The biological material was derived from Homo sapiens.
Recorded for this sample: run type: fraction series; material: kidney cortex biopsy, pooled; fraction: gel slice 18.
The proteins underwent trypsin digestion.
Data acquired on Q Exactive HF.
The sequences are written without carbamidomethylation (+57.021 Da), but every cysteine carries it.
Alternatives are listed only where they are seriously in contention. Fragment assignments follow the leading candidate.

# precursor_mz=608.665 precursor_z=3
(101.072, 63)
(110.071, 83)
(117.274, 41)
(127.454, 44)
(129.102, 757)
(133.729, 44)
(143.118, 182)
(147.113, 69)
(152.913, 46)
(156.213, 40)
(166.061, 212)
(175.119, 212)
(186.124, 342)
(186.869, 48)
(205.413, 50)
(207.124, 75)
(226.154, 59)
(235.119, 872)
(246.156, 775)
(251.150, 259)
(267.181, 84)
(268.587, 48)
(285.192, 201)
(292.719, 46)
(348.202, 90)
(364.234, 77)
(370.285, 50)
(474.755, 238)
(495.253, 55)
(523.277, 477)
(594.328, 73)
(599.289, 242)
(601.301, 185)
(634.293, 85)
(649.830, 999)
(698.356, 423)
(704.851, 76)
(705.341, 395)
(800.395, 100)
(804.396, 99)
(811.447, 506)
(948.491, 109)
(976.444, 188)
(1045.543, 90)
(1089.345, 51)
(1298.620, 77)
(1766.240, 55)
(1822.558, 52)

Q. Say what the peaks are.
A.
175.119,y1+ +R
634.293,y5+
705.341,y6+ +A
804.396,y7+ +V
976.444,y9+ +GD
601.301,y11++ +PK
649.830,y12++ +P
186.124,b2+ +GK
285.192,b3+ +V
704.851,y13-H2O++
267.181,b3-H2O+
495.253,PPKGD internal
594.328,PPKGDV internal
101.072,Imm-Q

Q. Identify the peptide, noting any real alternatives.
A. {"GKVLQPPKGDVAAECVR": "near certain"}

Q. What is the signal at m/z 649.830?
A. Ion: y12++. m/z: 649.830. Corresponds to the last 12 residues (PPKGDVAAECVR), charge 2+.